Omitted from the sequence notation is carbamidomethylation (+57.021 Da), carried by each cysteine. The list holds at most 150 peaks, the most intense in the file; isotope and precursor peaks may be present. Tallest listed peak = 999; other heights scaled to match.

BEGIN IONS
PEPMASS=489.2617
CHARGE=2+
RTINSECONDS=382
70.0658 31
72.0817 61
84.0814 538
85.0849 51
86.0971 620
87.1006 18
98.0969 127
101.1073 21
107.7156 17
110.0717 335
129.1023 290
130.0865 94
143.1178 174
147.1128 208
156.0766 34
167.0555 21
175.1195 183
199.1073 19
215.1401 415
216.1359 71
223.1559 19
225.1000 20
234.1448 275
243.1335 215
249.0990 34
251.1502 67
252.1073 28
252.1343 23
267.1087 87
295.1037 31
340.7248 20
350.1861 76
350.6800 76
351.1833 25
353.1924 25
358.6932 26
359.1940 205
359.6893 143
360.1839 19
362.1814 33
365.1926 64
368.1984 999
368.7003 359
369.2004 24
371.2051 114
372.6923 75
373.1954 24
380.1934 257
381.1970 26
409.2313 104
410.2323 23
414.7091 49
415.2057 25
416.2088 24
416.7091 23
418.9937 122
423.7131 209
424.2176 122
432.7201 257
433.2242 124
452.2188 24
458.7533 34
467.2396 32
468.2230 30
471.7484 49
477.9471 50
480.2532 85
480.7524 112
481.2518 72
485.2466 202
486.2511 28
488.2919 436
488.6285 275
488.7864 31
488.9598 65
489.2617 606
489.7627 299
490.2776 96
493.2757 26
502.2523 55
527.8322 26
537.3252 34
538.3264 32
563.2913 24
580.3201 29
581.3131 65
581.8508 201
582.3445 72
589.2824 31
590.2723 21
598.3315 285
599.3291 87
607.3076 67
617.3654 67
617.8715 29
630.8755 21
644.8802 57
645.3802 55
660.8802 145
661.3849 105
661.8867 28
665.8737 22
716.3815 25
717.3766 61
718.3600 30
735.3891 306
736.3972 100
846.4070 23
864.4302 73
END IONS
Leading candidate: IEHLNHSK, firm
PTMs: none; Elemental formula: C42H68N14O13; Monoisotopic mass: 976.5090 Da; Backbone bonds with an ion: 7 of 7; Protein match: Large ribosomal subunit protein eL21 (100115144, A0A7M7LK22); Location: 93-100; Species: Nasonia vitripennis; Precursor neutral mass: 976.509 Da; Order not shown by the fragments: none
Peaks accounted for: 368.1984 y(6)++, 86.0971 imm. L/I, 489.2617 precursor++, 84.0814 imm. K-NH3, 215.1401 a(2), 368.7003 y(6)++ isotope, 110.0717 imm. H, 735.3891 y(6), 489.7627 precursor++ isotope, 129.1023 y(1)-H2O, 598.3315 y(5), 234.1448 y(2), 432.7201 y(7)++, 380.1934 b(3), 243.1335 b(2), 423.7131 y(7)-H2O++, 147.1128 y(1), 359.1940 y(6)-H2O++, 485.2466 y(4), 359.6893 y(6)-NH3++, 433.2242 y(7)++ isotope, 424.2176 y(7)-H2O++ isotope, 371.2051 y(3), 480.7524 precursor-NH3++, 736.3972 y(6) isotope, 130.0865 y(1)-NH3, 267.1087 int EH, 599.3291 y(5) isotope, 480.2532 precursor-H2O++, 372.6923 b(6)++, 864.4302 y(7), 481.2518 precursor-NH3++ isotope, 216.1359 y(2)-H2O, 251.1502 int HL, 365.1926 int HLN, 717.3766 y(6)-H2O, 502.2523 int HLNH, 85.0849 imm. K-NH3 isotope, 249.0990 int EH-H2O, 362.1814 b(3)-H2O, 467.2396 y(4)-H2O, 468.2230 y(4)-NH3, 718.3600 y(6)-NH3, 580.3201 y(5)-H2O, 486.2511 y(4) isotope, 252.1073 int NH, 493.2757 b(4), 381.1970 b(3) isotope, 353.1924 y(3)-H2O, 373.1954 b(6)++ isotope, 369.2004 y(6)++ 2nd isotope, 101.1073 imm. K, 225.1000 int HS, 223.1559 int HL-CO, 87.1006 imm. L/I isotope

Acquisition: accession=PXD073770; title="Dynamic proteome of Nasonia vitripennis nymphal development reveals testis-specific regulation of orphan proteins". Sample species: Nasonia vitripennis. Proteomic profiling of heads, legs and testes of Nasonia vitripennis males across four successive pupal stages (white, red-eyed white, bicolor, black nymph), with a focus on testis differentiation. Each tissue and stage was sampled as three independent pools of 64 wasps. The protein sample was treated with trypsin for digestion. MS/MS acquired on Q Exactive HF.